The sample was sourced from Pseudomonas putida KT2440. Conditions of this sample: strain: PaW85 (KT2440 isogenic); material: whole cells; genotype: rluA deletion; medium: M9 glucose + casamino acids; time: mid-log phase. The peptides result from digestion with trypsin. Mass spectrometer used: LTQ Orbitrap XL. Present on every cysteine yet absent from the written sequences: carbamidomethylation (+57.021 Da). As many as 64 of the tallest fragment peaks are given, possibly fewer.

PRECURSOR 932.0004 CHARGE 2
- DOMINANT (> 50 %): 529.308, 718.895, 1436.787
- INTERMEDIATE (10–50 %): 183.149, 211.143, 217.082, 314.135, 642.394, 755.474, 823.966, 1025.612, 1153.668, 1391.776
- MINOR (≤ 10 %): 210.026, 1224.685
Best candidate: SEPLPDAQGNVILPSAVR, probability 0.99
PTMs: none; Formula: C81H135N23O27; Calculated mass: 1861.9898 Da; Mass error: -1.9 ppm; Matched intensity: 96%; Bonds covered: 8 of 17; Protein's organism: Pseudomonas putida; Precursor neutral mass: 1861.986 Da; Order not shown by the fragments: S1-E2, P5-A7, G9-V11, P14-R18
Ion assignments:
int(PL-28) 183.15
int(PL) 211.14
b2 217.08
b3 314.14
y5 529.31
y6 642.39
y14^2+ 718.90
y7 755.47
y16^2+ 823.97
y10 1025.61
y11 1153.67
y14 1436.79